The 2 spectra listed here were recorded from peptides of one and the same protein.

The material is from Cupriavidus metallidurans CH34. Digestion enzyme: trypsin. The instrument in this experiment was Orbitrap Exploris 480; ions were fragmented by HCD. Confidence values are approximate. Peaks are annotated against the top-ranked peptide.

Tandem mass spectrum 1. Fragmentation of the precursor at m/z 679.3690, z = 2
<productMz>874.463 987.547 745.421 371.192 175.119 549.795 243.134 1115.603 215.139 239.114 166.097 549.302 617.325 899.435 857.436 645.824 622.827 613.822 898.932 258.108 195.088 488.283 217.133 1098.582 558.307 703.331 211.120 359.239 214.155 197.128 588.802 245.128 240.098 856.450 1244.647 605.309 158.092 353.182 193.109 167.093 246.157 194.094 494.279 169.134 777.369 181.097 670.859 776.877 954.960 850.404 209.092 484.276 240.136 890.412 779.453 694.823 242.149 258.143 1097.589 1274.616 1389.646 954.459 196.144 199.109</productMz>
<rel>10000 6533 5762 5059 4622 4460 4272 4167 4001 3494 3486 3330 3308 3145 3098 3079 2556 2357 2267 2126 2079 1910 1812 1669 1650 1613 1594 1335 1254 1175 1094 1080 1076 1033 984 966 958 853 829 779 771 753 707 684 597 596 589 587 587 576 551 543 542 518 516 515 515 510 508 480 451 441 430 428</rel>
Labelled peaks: {"y1+": 175.12, "y2+": 246.16, "y3+": 359.24, "y4+": 488.28, "y5+": 617.33, "y6+": 745.42, "y7+": 874.46, "y8+": 987.55, "y8++": 494.28, "y9+": 1115.60, "y9++": 558.31, "y10+": 1244.65, "y10++": 622.83, "b2+": 243.13, "b3+": 371.19, "b4+": 484.28, "y1-NH3+": 158.09, "y7-H2O+": 856.45, "y7-NH3+": 857.44, "y9-H2O+": 1097.59, "y9-NH3+": 1098.58, "y9-H2O++": 549.30, "y9-NH3++": 549.80, "y10-H2O++": 613.82, "b3-H2O+": 353.18, "a2+": 215.14, "prec-NH3++": 670.86, "internal QI-CO": 214.16, "internal EQ-H2O": 240.10, "internal EK-H2O": 240.14, "internal QI": 242.15, "internal EQ": 258.11, "internal EK": 258.14}
Proposed peptides:
1. IEQIEKEEIAR - 99%

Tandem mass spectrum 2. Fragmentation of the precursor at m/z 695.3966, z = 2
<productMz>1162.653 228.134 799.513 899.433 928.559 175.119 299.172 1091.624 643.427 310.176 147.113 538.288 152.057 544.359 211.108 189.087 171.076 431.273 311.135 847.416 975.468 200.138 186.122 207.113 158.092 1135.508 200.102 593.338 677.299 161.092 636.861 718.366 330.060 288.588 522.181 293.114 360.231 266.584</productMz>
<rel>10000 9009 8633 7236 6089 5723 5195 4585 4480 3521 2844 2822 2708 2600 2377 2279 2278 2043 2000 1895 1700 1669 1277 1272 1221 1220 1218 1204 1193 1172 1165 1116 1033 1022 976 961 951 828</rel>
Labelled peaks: {"y1+": 175.12, "y2+": 360.23, "y3+": 431.27, "y4+": 544.36, "y5+": 643.43, "y7+": 799.51, "y8+": 928.56, "y9+": 1091.62, "y10+": 1162.65, "b2+": 228.13, "b3+": 299.17, "y1-NH3+": 158.09, "y11-H2O++": 636.86, "b2-NH3+": 211.11, "a2+": 200.14, "internal QA": 200.10, "internal YE": 293.11}
Proposed peptides:
1. VQAYEGVVIAK[+57.0215]R - 90%

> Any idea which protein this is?
Large ribosomal subunit protein bL19 (rplS, Q1LQD9).

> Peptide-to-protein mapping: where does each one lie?
IEQIEKEEIAR (4-14), VQAYEGVVIAKR (44-55).

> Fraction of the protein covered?
23 of 130 amino acid residues (18%).